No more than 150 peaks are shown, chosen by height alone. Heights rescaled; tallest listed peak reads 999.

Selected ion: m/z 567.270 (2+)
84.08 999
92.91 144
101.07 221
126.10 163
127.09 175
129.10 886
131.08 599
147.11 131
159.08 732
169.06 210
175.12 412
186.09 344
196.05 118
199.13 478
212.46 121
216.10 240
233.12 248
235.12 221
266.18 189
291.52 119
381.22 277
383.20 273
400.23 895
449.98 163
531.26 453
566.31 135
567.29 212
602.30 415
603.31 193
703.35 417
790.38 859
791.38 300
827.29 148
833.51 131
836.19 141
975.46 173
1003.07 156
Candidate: SAGQSTAMPQR
Estimated confidence: near certain, 99%
Elemental formula: C44H76N16O17S
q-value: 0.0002
Protein match: Glycosyl transferase, group 1 (NITMOv2_3379, A0A0K2GFP0)
Location: 2-12
Organism: Nitrospira moscoviensis
Annotation: 175.12 y1 | 400.23 y3 | 531.26 y4 | 602.30 y5 | 703.35 y6 | 790.38 y7 | 975.46 y9 | 159.08 b2 | 216.10 b3 | 383.20 y3-NH3 | 131.08 a2 | 186.09 int GQ | 101.07 immonium Q | 603.31 y5 iso1 | 791.38 y7 iso1

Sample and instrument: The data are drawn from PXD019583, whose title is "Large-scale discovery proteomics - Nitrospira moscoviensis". Taxon: Nitrospira moscoviensis. For digestion, trypsin was used. The instrument in this experiment was Q Exactive.